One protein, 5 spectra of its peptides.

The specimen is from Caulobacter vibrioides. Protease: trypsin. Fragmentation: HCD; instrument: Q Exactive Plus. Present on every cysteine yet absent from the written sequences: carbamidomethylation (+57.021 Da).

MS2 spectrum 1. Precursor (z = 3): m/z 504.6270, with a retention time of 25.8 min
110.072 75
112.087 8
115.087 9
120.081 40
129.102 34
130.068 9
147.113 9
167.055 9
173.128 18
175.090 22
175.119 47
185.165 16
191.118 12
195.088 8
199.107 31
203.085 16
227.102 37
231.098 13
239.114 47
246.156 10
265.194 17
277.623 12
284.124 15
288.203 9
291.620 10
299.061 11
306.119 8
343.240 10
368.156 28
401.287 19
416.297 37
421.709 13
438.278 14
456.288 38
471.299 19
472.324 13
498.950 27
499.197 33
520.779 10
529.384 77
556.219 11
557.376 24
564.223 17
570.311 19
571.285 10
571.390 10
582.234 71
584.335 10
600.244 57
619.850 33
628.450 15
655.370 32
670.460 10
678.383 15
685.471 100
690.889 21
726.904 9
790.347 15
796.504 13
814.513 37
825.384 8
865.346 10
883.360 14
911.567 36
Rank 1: RGELDRDVVVVVR
Posterior probability: 0.99
Lower-ranked matches: n/a
Assignments: 112.087: immonium R-NH3; 175.119: y1; 421.709: b7^2; 471.299: y8^2; 472.324: y4; 498.950: precursor-NH3^3; 520.779: b9^2; 570.311: b10^2; 571.285: b5; 571.390: y5; 619.850: b11^2; 670.460: y6; 678.383: y12^2; 825.384: b7-NH3
Probable co-eluting peptide: HTEMTPEGVLLRK, charge 3, m/z 504.27; its peaks: 147.113: y1; 239.114: b2; 368.156: b3; 416.297: y3; 499.197: b4; 529.384: y4; 600.244: b5; 628.450: y5; 685.471: y6; 814.513: y7; 883.360: b8; 911.567: y8

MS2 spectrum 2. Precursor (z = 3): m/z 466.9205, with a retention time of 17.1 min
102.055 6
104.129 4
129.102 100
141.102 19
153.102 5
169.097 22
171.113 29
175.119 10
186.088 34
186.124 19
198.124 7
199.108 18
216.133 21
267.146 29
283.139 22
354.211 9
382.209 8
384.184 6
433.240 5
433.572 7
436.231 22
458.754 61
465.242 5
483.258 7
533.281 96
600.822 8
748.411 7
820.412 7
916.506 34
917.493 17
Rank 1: TPANVPASKPGFGR
Posterior probability: 0.99
Lower-ranked matches: n/a
Assignments: 141.102: PA-CO internal; 169.097: PA internal; 171.113: a2; 175.119: y1; 186.088: AN internal; 198.124: SK-H2O internal; 199.108: b2; 216.133: SK internal; 267.146: y5^2; 283.139: PAN internal; 382.209: PANV internal; 384.184: b4; 433.240: y13^3; 433.572: y13^3 13C; 436.231: y4; 458.754: y9^2; 465.242: b5-H2O; 483.258: b5; 533.281: y5; 600.822: y12^2; 748.411: y7; 916.506: y9

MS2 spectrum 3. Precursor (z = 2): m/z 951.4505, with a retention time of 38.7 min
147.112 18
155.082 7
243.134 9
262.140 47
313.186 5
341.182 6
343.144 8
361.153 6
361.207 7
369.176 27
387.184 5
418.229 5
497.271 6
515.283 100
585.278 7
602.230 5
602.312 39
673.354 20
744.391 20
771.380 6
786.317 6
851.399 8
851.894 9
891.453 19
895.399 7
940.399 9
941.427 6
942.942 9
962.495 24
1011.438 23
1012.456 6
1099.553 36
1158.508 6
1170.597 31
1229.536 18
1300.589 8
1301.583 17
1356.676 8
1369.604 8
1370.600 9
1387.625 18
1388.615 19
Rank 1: LSCANWAHAFAASPGVDK
Posterior probability: 0.99
Lower-ranked matches: n/a
Assignments: 147.112: y1; 155.082: PG internal; 262.140: y2; 341.182: SPGV internal; 343.144: b3-H2O; 361.153: b3; 361.207: y3; 369.176: PGVD internal; 418.229: y4; 497.271: y5-H2O; 515.283: y5; 585.278: y6-NH3; 602.312: y6; 673.354: y7; 744.391: y8; 771.380: y15^2; 786.317: b7-NH3; 851.399: y16^2; 851.894: y16^2 13C; 891.453: y9; 940.399: b8; 942.942: precursor-NH3^2; 962.495: y10; 1011.438: b9; 1099.553: y11; 1158.508: b10; 1170.597: y12; 1229.536: b11; 1300.589: b12; 1356.676: y13; 1369.604: b13-H2O; 1370.600: b13-NH3; 1387.625: b13

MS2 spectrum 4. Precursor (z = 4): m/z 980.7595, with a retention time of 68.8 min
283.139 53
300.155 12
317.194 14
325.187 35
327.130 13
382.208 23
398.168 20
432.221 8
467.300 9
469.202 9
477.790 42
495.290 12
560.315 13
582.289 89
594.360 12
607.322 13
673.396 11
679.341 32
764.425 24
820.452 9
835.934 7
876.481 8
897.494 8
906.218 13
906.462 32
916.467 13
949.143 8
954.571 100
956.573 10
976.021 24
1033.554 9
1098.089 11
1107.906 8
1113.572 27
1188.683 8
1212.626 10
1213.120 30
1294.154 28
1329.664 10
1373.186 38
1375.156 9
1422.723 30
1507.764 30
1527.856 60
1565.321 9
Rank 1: ALDPNAPNIGIVSAYNDMLSAHQPLEAYPALIKDAAR
Posterior probability: 0.99
Lower-ranked matches: n/a
Assignments: 283.139: PNA internal; 300.155: b3; 317.194: y3; 325.187: PNI internal; 327.130: DPN internal; 382.208: PNIG internal; 398.168: DPNA internal; 432.221: y4; 477.790: y9^2; 495.290: PNIGI internal; 560.315: y5; 582.289: b6; 594.360: PNIGIV internal; 607.322: PNAPNI internal; 673.396: y6; 679.341: b7; 764.425: y14^2; 906.462: b9; 954.571: y9; 976.021: y18^2; 1098.089: y20^2; 1113.572: y31^3; 1188.683: y11; 1212.626: y22^2; 1294.154: y23^2; 1329.664: y24^2; 1373.186: y25^2; 1422.723: y26^2; 1507.764: y28^2; 1527.856: y14

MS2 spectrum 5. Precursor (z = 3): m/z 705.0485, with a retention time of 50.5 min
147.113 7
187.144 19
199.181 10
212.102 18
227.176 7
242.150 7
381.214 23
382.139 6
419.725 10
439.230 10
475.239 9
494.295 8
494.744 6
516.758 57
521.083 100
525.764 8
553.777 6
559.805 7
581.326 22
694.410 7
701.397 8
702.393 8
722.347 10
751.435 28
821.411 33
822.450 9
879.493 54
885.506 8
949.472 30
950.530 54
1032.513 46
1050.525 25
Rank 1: AGLVHEDVQTIAGAGLSLYAK
Posterior probability: 0.99
Lower-ranked matches: n/a
Assignments: 147.113: y1; 242.150: b3; 381.214: y3; 475.239: b9^2; 494.295: y4; 516.758: b10-H2O^2; 525.764: b10^2; 581.326: y5; 694.410: y6; 722.347: b7; 751.435: y7; 821.411: b8; 879.493: y9; 949.472: b9; 950.530: y10; 1032.513: b10-H2O; 1050.525: b10

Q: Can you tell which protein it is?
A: Phosphogluconate dehydratase (edd, A0A0H3CB86).

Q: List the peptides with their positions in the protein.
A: LSCANWAHAFAASPGVDK (42-59), ALDPNAPNIGIVSAYNDMLSAHQPLEAYPALIKDAAR (62-98), AGLVHEDVQTIAGAGLSLYAK (365-385), RGELDRDVVVVVR (465-477), TPANVPASKPGFGR (568-581).

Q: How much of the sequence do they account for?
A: Sequence coverage: 103/602 residues, 17%.